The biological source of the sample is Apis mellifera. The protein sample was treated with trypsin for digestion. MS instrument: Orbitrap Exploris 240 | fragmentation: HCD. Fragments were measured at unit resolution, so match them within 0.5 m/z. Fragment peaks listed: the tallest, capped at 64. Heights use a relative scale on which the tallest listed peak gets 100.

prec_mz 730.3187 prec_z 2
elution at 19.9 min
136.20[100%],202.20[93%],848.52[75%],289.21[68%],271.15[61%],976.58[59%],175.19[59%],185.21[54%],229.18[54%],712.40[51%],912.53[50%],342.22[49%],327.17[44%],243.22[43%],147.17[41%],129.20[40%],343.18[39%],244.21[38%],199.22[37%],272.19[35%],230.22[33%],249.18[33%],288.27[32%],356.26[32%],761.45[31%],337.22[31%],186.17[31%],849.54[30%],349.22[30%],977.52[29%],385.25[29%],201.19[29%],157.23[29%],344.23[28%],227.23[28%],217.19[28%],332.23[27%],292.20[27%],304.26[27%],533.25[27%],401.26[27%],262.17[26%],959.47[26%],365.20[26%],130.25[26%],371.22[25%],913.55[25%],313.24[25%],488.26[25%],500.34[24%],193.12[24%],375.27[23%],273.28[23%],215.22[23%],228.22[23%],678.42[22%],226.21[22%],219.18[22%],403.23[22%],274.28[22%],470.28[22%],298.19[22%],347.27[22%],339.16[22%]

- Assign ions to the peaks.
  y1 +R = 175.19, y2 +L = 288.27, y5 +NEM(ox) = 678.42, y7 +SF = 912.53, b2 +SN = 202.20, b3 +S = 289.21, y1-H2O = 157.23, b3-H2O = 271.15, b4-NH3 = 403.23, y7 isotope = 913.55

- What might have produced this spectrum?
  SNSMQSFNEM(ox)LR 0.99

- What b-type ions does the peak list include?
  b2 and b3.

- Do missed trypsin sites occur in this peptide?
  The peptide contains none.